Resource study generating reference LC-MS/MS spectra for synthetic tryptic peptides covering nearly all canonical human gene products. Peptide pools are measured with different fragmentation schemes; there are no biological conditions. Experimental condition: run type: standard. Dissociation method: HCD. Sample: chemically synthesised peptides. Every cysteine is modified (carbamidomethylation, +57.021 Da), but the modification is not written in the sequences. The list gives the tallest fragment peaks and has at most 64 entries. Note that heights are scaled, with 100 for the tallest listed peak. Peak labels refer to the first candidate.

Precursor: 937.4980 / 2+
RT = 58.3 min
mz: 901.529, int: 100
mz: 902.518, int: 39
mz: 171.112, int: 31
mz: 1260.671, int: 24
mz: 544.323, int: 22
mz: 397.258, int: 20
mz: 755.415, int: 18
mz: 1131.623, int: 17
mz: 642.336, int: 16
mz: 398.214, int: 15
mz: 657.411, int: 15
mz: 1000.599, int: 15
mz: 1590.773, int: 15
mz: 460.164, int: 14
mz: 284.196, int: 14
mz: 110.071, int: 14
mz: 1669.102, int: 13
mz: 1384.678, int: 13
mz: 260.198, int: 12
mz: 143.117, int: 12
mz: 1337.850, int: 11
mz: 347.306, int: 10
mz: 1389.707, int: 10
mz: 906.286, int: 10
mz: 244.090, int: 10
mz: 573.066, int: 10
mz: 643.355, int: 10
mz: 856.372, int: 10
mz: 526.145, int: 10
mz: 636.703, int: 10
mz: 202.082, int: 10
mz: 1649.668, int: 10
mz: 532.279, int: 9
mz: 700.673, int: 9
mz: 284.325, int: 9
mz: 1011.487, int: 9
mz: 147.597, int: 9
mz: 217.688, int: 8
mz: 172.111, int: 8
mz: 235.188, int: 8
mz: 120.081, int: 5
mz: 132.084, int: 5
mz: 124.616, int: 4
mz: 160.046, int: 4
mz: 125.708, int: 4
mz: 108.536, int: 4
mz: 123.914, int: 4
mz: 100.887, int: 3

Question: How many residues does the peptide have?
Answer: 16 residues long.

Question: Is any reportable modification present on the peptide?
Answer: No, none.

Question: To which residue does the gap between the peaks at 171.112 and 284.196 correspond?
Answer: The step is 113.084; leucine or isoleucine (L/I) has residue mass 113.084 and matches it.

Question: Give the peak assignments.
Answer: [(260.198, "y2"), (397.258, "y3"), (544.323, "y4"), (657.411, "y5"), (901.529, "y7"), (1000.599, "y8"), (1131.623, "y9"), (1260.671, "y10"), (1389.707, "y11"), (1590.773, "y13"), (171.112, "b2"), (284.196, "b3"), (856.372, "b8-18"), (143.117, "a2"), (202.082, "SN internal"), (244.090, "NE internal"), (460.164, "SNEE internal"), (642.336, "PFIFH internal"), (110.071, "Imm-H"), (120.081, "Imm-F")]

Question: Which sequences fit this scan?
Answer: VALSNEEMVPFIFHLK
Estimated confidence: confident

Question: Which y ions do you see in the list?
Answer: y2, y3, y4, y5, y7, y8, y9, y10, y11 and y13.

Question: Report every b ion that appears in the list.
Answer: b2 and b3.

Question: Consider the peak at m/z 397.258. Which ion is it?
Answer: The peak at m/z 397.258 is y3: the last 3 residues (HLK), charge 1+.

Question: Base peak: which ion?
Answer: The peak at m/z 901.529 is y7: the last 7 residues (PFIFHLK), charge 1+.